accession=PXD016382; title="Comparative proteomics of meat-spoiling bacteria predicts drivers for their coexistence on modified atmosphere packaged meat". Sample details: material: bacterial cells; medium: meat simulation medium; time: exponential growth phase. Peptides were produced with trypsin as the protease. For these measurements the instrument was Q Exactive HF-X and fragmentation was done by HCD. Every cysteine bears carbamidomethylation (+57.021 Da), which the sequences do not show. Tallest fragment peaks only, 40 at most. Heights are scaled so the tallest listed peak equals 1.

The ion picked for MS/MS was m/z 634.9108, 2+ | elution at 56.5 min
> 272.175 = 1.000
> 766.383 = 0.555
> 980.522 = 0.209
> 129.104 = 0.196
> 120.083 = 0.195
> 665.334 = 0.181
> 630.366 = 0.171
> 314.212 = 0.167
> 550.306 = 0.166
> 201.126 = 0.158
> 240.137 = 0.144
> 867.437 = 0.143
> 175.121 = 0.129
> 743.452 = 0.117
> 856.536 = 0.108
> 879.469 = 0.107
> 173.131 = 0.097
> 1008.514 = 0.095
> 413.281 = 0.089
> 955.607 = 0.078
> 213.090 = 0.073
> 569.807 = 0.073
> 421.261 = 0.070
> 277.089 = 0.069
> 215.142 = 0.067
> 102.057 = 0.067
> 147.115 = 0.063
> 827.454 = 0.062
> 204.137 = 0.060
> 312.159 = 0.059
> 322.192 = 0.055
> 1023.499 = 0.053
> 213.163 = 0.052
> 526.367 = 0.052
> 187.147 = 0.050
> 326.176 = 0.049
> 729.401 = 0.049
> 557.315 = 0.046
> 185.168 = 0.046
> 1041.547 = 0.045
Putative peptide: SLIVLIGAQAVGK
Chance of being right: 99%
Monoisotopic mass: 1267.7864 Da | Precursor mass error: +16.3 ppm | Intensity explained: 26% | Cleavages seen: 7 of 12 | Neutral mass: 1267.807 Da
Matched peaks: y(1)-H2O (129.104), y(1) (147.115), a(2) (173.131), b(2) (201.126), y(2) (204.137), b(3) (314.212), b(4) (413.281), b(5) (526.367), y(7) (630.366), y(8) (743.452), y(9) (856.536), y(10) (955.607)